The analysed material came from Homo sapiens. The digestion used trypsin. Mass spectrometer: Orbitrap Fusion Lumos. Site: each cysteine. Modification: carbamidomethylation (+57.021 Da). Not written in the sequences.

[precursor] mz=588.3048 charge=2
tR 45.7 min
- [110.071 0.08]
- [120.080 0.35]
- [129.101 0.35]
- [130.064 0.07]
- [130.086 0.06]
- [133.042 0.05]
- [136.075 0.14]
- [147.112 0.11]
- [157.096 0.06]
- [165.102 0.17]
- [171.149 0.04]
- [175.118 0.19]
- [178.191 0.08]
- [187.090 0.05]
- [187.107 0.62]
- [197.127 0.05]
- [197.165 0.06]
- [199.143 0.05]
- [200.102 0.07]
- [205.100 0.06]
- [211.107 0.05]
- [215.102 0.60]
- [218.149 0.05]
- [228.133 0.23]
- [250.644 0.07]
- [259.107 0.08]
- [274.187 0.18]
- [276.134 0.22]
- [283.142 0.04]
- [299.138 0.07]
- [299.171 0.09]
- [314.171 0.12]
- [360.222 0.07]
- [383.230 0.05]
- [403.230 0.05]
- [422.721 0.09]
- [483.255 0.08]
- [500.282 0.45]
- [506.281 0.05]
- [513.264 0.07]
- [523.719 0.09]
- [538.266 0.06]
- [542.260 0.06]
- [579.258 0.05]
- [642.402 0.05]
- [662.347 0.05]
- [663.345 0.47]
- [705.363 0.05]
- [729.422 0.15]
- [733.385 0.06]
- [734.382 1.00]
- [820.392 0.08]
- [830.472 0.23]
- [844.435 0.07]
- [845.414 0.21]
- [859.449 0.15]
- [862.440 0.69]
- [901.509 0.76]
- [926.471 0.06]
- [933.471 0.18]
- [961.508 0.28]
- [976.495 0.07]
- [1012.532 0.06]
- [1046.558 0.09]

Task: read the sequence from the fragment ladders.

Neutral mass 1174.595 Da (precursor m/z 588.3048, 2+).

y series, reading in from the C-terminus, initial value water plus a proton (19.018):
y1 175.118: +156.100 = R
y2 274.187: +99.069 = V
y3 403.230: +129.043 = E
y4 500.282: +97.052 = P
y5 663.345: +163.063 = Y
y6 734.382: +71.037 = A
y7 862.440: +128.058 = Q
y8 961.508: +99.068 = V
Last y ion to whole peptide (MH+): 214.09 = perhaps D + V (order unknown)

Starting from a proton (1.007), the b series reads from the N-terminus:
b2 215.102: +214.095 = perhaps D + V (order unknown)
b3 314.171: +99.069 = V
b5 513.264: +199.093 = perhaps A + Q (order unknown)

What the steps support is (214.095 Da)VQAYPEVR; they leave the rest open.

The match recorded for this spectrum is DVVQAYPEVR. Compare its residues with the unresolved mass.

- DV: calculated 214.095, observed 214.095
Its calculated mass is 1174.598 Da, and the precursor gives 1174.595.

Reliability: 99%
Peak assignments: 136.075 Imm-Y, 171.149 int. VV-CO, 175.118 y1, 187.107 a2, 199.143 int. VV, 200.102 int. QA, 215.102 b2, 228.133 int. VQ, 274.187 y2, 299.171 int. VQA, 314.171 b3, 403.230 y3, 422.721 y7-H2O 2+, 483.255 y4-NH3, 500.282 y4, 513.264 b5, 663.345 y5, 734.382 y6, 844.435 y7-H2O, 845.414 y7-NH3, 862.440 y7, 961.508 y8